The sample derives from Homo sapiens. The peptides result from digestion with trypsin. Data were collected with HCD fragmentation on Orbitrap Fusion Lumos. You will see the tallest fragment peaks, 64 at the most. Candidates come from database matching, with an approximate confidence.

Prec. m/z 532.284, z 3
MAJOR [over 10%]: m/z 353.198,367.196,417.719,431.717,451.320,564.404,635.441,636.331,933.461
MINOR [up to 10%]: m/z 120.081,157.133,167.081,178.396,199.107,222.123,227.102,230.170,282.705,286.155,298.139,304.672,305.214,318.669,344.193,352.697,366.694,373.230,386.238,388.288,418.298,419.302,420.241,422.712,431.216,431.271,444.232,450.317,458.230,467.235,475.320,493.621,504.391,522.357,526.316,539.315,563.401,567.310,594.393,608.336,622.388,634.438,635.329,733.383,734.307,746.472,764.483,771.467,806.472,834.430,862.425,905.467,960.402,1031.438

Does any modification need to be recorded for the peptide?
Yes. What should be reported: a TMTpro tag on the N-terminus, phosphorylation on S3 and a TMTpro tag on K8.

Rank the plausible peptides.
[TMTpro]-DFS[Phospho]PEALK[TMTpro], 0.99

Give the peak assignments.
120.081 imm. F, 282.705 y2++, 298.139 internal PEA, 305.214 intact tag, 420.241 b1, 431.271 y5++, 451.320 y1, 539.315 a2, 564.404 y2, 567.310 b2, 635.441 y3, 636.331 b3-H3PO4, 733.383 b4-H3PO4, 734.307 b3, 746.472 y4-H2O, 764.483 y4, 862.425 b5-H3PO4, 933.461 b6-H3PO4, 960.402 b5, 1031.438 b6

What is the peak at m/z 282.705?
You are looking at y2++ at m/z 282.705, which corresponds to the last 2 residues (LK), charge 2+.

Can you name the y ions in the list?
y1, y2, y3, y4 and y5.

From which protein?
Eukaryotic translation initiation factor 3 subunit H (EIF3H, O15372), residues 181 to 188.